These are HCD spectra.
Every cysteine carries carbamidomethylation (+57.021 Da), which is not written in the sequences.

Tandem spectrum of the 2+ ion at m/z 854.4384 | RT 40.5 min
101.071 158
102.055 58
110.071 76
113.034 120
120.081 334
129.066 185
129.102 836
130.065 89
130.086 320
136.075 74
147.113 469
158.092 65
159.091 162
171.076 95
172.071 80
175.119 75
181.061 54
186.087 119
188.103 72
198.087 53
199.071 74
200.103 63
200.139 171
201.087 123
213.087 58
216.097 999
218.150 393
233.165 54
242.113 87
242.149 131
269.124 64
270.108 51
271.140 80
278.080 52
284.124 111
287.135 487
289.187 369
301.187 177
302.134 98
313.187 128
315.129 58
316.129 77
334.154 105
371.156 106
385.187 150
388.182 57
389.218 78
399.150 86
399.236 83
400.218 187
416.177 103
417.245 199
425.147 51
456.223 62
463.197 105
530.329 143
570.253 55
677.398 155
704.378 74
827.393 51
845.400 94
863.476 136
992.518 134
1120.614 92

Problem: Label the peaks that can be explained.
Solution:
mz,ion
147.113,y1 +K
218.150,y2 +A
289.187,y3 +A
417.245,y4 +Q
530.329,y5 +L
677.398,y6 +F
863.476,y7 +W
992.518,y8 +E
1120.614,y9 +K
216.097,b2 +TN
287.135,b3 +A
416.177,b4 +E
845.400,b8
129.102,y1-H2O
130.086,y1-NH3
200.139,y2-H2O
399.236,y4-H2O
400.218,y4-NH3
198.087,b2-H2O
199.071,b2-NH3
269.124,b3-H2O
270.108,b3-NH3
399.150,b4-NH3
570.253,b6-H2O
827.393,b8-H2O
188.103,a2
388.182,a4
158.092,int. NA-CO
186.087,int. NA
200.103,int. QA
201.087,int. AE
242.149,int. LQ
271.140,int. QAA
284.124,int. AET-H2O
301.187,int. TAK
302.134,int. AET
313.187,int. LQA
315.129,int. NAE
316.129,int. EW
334.154,int. WF
389.218,int. FLQ
463.197,int. EWF
101.071,immonium Q
102.055,immonium E
120.081,immonium F
159.091,immonium W

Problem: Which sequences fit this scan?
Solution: TNAETAKEWFLQAAK, probability 99%